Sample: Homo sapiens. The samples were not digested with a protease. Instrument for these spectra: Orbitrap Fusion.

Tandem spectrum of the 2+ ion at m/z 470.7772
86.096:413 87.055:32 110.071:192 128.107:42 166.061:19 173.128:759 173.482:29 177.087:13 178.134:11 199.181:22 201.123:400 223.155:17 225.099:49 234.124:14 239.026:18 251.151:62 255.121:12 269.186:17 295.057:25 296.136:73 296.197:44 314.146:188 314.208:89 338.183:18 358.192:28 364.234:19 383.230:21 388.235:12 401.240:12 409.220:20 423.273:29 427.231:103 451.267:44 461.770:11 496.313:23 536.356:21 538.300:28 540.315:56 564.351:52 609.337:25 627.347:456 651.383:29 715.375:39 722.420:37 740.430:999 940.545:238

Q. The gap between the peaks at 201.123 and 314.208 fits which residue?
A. The gap is 113.085, which matches leucine or isoleucine (L/I), residue mass 113.084.

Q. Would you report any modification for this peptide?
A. No, none to report.

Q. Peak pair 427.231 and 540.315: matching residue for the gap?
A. Difference 113.084, in line with leucine or isoleucine (L/I) (residue mass 113.084).

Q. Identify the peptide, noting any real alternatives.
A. SLLSLHLGT
Confidence: 0.99

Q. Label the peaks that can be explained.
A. L/I immonium at 86.096 | H immonium at 110.071 | a2 at 173.128 | y2 at 177.087 | b2 at 201.123 | int LH-28 at 223.155 | int LH at 251.151 | b3-18 at 296.197 | b3 at 314.208 | int SLH at 338.183 | int LHL at 364.234 | b4-18 at 383.230 | b4 at 401.240 | y4-18 at 409.220 | y4 at 427.231 | int LSLH at 451.267 | p-18(2+) at 461.770 | b5-18 at 496.313 | y5 at 540.315 | y6-18 at 609.337 | y6 at 627.347 | b6 at 651.383 | y7-18 at 722.420 | y7 at 740.430 | p at 940.545

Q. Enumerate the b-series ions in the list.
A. b2, b3, b4 and b6.

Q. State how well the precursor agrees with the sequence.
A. The calculated value is m/z 470.7767, and the resulting error is +1.0 ppm.

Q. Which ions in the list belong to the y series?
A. y2, y4, y5, y6 and y7.